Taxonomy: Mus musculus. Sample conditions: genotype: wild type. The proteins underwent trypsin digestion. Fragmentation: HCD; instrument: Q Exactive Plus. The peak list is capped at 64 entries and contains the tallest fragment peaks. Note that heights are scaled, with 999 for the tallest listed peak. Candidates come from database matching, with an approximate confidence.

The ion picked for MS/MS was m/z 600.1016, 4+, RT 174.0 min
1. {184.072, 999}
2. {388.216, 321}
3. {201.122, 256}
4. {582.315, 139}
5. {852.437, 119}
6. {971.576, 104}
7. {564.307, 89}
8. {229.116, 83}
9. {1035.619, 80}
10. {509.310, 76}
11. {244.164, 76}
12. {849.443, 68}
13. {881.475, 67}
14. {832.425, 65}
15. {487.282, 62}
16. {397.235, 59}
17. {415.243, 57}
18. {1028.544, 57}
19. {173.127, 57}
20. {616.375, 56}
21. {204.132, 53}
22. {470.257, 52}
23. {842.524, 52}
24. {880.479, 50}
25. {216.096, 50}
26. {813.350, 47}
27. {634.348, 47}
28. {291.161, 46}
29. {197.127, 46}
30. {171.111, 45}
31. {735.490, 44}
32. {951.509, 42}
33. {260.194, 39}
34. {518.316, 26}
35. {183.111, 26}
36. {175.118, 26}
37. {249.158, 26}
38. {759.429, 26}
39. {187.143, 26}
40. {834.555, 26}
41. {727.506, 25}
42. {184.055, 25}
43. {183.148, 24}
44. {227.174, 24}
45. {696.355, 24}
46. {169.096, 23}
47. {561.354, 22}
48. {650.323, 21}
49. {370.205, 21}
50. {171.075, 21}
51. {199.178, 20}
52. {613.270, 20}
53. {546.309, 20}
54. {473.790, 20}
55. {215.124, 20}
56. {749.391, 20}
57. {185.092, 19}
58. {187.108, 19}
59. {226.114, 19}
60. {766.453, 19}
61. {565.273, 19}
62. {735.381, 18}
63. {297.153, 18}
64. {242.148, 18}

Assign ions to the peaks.
mz,ion
204.132,y2
291.161,y3
388.216,y4
487.282,y5
634.348,y6
849.443,y8
169.096,b2
509.310,b5
735.490,b7
834.555,b8
1035.619,b10
518.316,b10^2
187.108,y2-17
370.205,y4-18
470.257,y5-17
832.425,y8-17
616.375,b12-18^2
766.453,b15-17^2

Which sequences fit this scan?
* APALRILVNSITSLVNTFVPSGK	99%